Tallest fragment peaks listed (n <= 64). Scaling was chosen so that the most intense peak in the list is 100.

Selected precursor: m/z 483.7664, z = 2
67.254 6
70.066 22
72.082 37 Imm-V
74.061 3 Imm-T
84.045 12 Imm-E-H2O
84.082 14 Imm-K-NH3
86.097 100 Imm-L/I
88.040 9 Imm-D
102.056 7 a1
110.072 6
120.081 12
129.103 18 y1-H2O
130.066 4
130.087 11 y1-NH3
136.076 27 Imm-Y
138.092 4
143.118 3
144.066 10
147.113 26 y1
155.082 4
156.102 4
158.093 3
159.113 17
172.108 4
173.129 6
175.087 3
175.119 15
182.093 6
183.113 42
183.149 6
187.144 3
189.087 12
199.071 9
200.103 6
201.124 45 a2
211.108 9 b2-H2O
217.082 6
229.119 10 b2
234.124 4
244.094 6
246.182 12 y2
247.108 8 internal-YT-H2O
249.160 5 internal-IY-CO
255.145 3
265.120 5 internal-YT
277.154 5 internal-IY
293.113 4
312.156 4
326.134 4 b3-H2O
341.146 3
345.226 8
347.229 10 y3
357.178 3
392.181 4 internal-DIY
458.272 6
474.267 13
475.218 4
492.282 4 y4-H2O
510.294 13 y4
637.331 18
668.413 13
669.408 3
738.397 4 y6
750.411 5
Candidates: {"EVDIYTVK": 0.90}
Modified residues: none; Chemical formula: C44H71N9O15; Calculated monoisotopic mass: 965.5070 Da; Matched intensity: 56%; Cleavages seen: 5 of 7; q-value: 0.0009; Neutral mass: 965.518 Da

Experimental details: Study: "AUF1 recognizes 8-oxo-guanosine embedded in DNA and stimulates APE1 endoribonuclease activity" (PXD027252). This one is from Homo sapiens. The study sought proteins that specifically recognise 8-oxo-guanosine ribonucleotides embedded in DNA, using biotinylated double-stranded oligonucleotide baits in pull-down assays followed by LC-MS/MS. Baits carried an unmodified ribo-G, an 8-oxo-riboG, or a ribose abasic-site analogue (rF) opposite dC, each under two IP conditions (300 and 400). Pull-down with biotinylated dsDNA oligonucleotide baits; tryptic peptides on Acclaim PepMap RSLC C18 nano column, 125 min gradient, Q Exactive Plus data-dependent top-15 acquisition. Digest: trypsin. Fragmentation method: HCD.